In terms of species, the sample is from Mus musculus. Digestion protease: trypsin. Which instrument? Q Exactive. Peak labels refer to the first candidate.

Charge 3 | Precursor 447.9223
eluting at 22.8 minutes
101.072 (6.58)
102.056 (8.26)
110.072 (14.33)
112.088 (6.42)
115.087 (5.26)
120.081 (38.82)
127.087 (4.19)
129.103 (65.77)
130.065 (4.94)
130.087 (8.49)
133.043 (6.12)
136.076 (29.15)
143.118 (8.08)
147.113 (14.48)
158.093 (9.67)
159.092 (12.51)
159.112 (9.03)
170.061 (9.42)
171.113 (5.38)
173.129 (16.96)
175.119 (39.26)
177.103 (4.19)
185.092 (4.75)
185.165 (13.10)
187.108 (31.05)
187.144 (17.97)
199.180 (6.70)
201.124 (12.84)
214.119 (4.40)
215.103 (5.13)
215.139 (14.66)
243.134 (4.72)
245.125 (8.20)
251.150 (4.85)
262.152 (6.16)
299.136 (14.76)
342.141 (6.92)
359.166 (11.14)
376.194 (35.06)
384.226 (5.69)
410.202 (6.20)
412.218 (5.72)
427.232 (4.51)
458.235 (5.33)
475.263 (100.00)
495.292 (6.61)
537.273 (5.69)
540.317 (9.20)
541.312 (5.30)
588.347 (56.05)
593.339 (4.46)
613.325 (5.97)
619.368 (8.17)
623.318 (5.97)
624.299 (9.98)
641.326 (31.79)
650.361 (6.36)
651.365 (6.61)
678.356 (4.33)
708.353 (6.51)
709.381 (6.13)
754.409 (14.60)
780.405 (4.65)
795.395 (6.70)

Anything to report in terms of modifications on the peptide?
Modifications to report: none.

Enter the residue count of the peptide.
It contains 12 residues.

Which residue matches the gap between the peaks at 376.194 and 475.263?
Observed difference: 99.069. Matching residue: valine (V). Residue mass: 99.068.

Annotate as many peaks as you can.
175.119 y(1); 262.152 y(2); 376.194 y(3); 475.263 y(4); 588.347 y(5); 215.103 b(2); 641.326 b(6); 754.409 b(7); 158.093 y(1)-NH3; 245.125 y(2)-NH3; 359.166 y(3)-NH3; 458.235 y(4)-NH3; 623.318 b(6)-H2O; 624.299 b(6)-NH3; 187.108 a(2); 185.092 int PS; 214.119 int VN; 299.136 int PSN; 412.218 int PSNI; 427.232 int KPSN; 112.088 imm R-NH3

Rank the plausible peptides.
DVKPSNILVNSR - 99%

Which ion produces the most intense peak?
m/z 475.263 is assigned as y(4), that is, the last 4 residues (VNSR), charge 1+.

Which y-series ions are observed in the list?
y1, y2, y3, y4 and y5.

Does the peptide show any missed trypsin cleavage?
None were missed.